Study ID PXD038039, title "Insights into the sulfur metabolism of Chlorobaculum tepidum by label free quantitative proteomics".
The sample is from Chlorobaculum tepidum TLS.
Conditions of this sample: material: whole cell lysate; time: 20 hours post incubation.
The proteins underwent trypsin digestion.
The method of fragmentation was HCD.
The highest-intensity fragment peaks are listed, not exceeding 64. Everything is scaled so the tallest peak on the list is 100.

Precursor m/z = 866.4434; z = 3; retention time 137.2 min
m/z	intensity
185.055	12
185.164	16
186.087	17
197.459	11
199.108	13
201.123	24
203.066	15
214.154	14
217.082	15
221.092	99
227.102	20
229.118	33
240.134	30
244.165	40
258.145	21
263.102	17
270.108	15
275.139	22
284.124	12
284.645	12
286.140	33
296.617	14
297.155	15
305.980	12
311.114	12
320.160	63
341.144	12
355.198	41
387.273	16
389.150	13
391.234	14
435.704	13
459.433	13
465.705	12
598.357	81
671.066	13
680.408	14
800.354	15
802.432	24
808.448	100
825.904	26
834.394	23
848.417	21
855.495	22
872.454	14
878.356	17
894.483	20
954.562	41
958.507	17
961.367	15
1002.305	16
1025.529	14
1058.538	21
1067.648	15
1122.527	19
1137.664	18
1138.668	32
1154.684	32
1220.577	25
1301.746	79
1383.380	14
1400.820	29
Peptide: YGVVEFDSDGQVFSIVEKPEKPK, probability 99%
Modified residues: none
Calculated mass: 2596.3061 Da
Error: +0.9 ppm
Explained intensity: 38%
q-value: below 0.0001
Species: Chlorobaculum tepidum
Precursor neutral mass: 2596.308 Da
Order not shown by the fragments: Y1-G2, V4-E5, F6-D7, S8-Q11, E17-K18, P19-K21, P22-K23
Peaks accounted for: 221.092 b2 | 244.165 y2 | 320.160 b3 | 355.198 internal EKP | 598.357 y5 | 855.495 y7 | 894.483 y16^2 | 954.562 y8 | 1025.529 y18^2 | 1067.648 y9 | 1154.684 y10 | 1301.746 y11 | 1400.820 y12